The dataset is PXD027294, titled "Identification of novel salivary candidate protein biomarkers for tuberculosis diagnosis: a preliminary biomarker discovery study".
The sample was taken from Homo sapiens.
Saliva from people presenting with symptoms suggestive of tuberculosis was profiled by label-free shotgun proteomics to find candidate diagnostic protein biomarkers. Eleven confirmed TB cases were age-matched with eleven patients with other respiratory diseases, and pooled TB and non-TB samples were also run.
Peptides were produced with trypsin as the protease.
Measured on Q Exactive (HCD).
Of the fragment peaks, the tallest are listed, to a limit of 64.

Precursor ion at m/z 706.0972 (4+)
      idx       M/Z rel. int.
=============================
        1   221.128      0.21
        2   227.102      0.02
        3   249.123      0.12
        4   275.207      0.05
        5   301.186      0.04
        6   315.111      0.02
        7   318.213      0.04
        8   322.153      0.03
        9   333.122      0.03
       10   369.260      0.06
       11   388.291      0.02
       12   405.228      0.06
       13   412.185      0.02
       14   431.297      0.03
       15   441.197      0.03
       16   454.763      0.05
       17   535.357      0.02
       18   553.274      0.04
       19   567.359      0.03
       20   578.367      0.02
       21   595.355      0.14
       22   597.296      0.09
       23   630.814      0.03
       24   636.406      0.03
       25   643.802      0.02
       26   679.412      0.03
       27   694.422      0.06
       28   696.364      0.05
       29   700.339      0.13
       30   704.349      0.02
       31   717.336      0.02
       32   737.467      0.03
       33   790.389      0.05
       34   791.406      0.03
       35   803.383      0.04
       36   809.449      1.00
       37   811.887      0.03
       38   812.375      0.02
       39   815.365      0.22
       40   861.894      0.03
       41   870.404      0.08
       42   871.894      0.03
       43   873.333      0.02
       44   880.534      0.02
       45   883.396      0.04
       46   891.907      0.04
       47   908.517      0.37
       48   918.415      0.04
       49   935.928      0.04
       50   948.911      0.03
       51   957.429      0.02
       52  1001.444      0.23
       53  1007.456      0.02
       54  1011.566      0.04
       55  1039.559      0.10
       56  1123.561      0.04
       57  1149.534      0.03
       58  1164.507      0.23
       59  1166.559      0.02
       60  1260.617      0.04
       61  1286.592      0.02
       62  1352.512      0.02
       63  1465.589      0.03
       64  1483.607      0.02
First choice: unassigned